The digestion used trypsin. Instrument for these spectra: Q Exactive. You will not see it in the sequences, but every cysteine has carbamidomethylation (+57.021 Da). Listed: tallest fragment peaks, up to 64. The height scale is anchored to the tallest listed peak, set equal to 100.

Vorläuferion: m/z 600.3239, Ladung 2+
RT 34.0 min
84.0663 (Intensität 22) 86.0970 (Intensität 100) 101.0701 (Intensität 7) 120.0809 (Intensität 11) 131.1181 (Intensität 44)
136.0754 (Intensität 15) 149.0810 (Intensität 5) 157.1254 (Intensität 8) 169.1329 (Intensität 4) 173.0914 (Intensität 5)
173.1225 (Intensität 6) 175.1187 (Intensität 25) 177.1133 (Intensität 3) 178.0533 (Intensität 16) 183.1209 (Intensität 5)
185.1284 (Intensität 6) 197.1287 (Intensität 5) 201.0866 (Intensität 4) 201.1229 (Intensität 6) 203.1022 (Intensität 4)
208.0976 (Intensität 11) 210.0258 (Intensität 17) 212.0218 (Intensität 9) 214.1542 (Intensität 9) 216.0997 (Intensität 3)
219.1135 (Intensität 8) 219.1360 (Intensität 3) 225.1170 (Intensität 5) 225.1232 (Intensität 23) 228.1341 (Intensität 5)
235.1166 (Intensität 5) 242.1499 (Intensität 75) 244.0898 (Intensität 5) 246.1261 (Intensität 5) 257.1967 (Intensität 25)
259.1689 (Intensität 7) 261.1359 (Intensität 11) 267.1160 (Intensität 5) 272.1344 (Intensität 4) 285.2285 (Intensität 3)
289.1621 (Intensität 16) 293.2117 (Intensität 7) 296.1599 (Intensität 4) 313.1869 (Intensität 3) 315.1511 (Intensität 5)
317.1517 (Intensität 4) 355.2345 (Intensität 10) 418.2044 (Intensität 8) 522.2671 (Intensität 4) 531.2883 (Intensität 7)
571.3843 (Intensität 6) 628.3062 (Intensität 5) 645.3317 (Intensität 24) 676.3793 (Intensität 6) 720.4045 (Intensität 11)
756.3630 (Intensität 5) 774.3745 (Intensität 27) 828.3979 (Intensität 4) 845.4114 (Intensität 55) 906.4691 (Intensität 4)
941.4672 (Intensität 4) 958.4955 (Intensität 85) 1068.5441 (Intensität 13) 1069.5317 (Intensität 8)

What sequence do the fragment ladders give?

Taking the precursor at m/z 600.3239 with its charge of 2+, we get a neutral mass of 1198.633 Da.

Beginning at water plus a proton (19.018), read the y ions from the C-terminus:
y1 175.1187: +156.1009 = R
y2 289.1621: +114.0434 = N
y3 418.2044: +129.0423 = E
y4 531.2883: +113.0839 = L/I
y5 645.3317: +114.0434 = N
y6 774.3745: +129.0428 = E
y7 845.4114: +71.0369 = A
y8 958.4955: +113.0841 = L/I
Subtract the last y ion from the whole peptide (MH+): 241.15 = a gap that fits L/I + Q (order open)

b series, N-terminal residue first, counted from a proton (1.007):
b2 242.1499: +241.1426 = a gap that fits L/I + Q (order open)
b3 355.2345: +113.0846 = L/I

So far the sequence reads [gap 241.1426]LAENLENR, with masses in place of the unread parts. L = Leu or Ile.

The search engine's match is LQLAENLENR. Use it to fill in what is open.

LQ weighs 241.143, for the gap of 241.1426.
The peptide's calculated mass is 1198.631 Da.

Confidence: 99%
Peak identities:
y1	175.12
y2	289.16
y3	418.20
y4	531.29
y5	645.33
y6	774.37
y7	845.41
y8	958.50
b2	242.15
b3	355.23
y2-NH3	272.13
y5-NH3	628.31
y6-H2O	756.36
y8-NH3	941.47
y9-H2O	1068.54
y9-NH3	1069.53
b2-NH3	225.12
a2	214.15
AE-CO internal	173.09
LA internal	185.13
AE internal	201.09
NL internal	228.13
QLA internal	313.19
imm. L/I	86.10
imm. Q	101.07